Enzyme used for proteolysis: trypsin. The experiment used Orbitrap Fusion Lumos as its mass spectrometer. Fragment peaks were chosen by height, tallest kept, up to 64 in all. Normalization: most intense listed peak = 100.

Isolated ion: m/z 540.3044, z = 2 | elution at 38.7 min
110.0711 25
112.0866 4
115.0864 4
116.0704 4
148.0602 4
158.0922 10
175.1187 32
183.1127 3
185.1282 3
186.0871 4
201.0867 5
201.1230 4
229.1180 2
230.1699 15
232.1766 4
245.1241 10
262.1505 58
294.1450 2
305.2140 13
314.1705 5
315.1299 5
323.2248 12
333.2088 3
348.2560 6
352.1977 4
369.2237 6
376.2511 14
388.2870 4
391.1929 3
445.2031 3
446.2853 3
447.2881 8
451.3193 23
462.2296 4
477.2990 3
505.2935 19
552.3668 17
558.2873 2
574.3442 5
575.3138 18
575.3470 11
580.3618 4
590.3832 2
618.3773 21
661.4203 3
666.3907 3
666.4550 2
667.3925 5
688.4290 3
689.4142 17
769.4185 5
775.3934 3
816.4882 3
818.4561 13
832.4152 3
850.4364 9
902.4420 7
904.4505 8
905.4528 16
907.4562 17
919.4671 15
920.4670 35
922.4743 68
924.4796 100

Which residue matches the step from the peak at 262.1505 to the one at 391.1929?
A residue mass of 129.0426, that of glutamate (E), matches the observed gap of 129.0424.

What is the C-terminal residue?
R, arginine.

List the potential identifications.
(+304.21)-AELAESR (prob. 0.99)

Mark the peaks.
112.09 is immonium R-NH3 | 158.09 is y1-NH3 | 175.12 is y1 | 245.12 is y2-NH3 | 262.15 is y2 | 305.21 is whole tag | 314.17 is internal ELA | 348.26 is a1 | 376.25 is b1 | 391.19 is y3 | 445.20 is y4-NH3 | 462.23 is y4 | 477.30 is a2 | 505.29 is b2 | 558.29 is y5-NH3 | 575.31 is y5 | 590.38 is a3 | 618.38 is b3 | 661.42 is a4 | 689.41 is b4 | 818.46 is b5
Probable co-eluting peptide: (+304.21)-AAQLQHSEK(+304.21)/3 at m/z 540.65, with 447.29 is b2 | 451.32 is y1 | 575.35 is b3 | 580.36 is y2 | 667.39 is y3 | 688.43 is b4 | 816.49 is b5